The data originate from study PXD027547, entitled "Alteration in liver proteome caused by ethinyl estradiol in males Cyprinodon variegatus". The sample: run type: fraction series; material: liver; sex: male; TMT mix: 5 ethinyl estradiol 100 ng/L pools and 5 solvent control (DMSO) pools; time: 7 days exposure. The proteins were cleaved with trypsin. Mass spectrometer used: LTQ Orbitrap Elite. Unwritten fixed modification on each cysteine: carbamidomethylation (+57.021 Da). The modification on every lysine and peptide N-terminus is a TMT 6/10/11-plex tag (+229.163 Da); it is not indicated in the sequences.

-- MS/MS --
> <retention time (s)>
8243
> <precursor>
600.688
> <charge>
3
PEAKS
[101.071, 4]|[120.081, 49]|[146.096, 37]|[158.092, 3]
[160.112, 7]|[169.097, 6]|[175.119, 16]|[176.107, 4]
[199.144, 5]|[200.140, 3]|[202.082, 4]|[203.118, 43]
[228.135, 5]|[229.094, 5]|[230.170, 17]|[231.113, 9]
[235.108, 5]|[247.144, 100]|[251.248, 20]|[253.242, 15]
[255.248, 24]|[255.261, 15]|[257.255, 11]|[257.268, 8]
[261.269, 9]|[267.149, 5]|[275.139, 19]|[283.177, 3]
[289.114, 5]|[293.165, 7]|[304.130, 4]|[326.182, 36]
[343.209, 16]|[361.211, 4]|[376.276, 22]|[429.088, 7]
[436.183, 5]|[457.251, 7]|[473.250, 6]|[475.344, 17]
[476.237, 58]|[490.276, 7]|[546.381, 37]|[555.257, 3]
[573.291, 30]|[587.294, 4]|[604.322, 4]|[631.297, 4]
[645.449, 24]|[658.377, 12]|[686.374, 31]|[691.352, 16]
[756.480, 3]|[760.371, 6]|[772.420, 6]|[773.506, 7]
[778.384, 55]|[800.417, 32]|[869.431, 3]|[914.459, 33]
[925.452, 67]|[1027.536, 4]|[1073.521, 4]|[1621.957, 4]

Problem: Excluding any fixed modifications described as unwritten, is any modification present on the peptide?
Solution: None to report.

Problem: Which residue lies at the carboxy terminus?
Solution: K, lysine.

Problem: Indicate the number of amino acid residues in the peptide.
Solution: 12 residues long.

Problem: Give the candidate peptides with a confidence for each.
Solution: MDPLNNLQVAVK (very strong, 99%)

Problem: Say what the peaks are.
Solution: {"y1": 376.276, "y2": 475.344, "y3": 546.381, "y4": 645.449, "y5": 773.506, "b1": 361.211, "b2": 476.237, "b3": 573.291, "b4": 686.374, "b5": 800.417, "b6": 914.459, "b7": 1027.536, "y5-NH3": 756.480, "a4": 658.377, "a5": 772.420, "immonium Q": 101.071, "tag ion": 230.170}

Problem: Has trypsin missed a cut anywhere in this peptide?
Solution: Missed cleavages: none.

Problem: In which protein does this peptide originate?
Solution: AP complex subunit beta (A0A3Q2E595), residues 845 to 856 (shared; other genes: 4).